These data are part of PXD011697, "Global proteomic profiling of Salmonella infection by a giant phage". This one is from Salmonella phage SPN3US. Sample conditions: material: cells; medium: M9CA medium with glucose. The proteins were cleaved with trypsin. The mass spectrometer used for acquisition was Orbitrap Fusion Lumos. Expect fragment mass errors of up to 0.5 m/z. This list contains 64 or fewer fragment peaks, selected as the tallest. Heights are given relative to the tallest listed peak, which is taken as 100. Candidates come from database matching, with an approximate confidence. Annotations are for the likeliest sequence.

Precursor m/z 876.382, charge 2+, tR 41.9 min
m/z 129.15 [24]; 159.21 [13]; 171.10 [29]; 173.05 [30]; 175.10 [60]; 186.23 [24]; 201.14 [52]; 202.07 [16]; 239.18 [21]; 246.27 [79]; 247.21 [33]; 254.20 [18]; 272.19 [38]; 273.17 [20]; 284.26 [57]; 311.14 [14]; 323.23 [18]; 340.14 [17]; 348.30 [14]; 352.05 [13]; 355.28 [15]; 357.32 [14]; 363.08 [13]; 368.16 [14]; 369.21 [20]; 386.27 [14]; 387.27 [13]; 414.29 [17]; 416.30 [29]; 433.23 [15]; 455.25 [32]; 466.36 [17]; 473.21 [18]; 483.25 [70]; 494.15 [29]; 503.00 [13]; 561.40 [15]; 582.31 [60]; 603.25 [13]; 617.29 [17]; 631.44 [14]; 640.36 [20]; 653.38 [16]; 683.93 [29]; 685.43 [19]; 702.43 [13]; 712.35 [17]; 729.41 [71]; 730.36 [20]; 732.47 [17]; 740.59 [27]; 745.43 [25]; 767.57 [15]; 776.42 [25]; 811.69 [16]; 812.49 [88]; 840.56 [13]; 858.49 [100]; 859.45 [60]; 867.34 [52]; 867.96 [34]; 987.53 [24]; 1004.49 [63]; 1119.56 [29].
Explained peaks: 175.10 = y1 +R, 369.21 = y2 +H[+57.0215], 483.25 = y3 +N, 582.31 = y4 +V, 729.41 = y5 +F, 1004.49 = y7 +QF, 503.00 = y7^2, 1119.56 = y8 +D, 640.36 = y9^2 +C[+57.0215], 683.93 = y10^2 +S, 776.42 = y12^2 +AN, 201.14 = b2 +EA, 272.19 = b3 +A, 386.27 = b4 +N, 473.21 = b5 +S, 712.35 = y5-17, 858.49 = y6-18, 987.53 = y7-17, 254.20 = b3-18, 368.16 = b4-18, 455.25 = b5-18, 173.05 = a2, 867.34 = prec-18^2, 730.36 = y5 13C, 859.45 = y6-18 13C
Top candidate: EAANSC[+57.0215]DQFFVNH[+57.0215]R, probability 0.75
Neutral mass: 1750.749 Da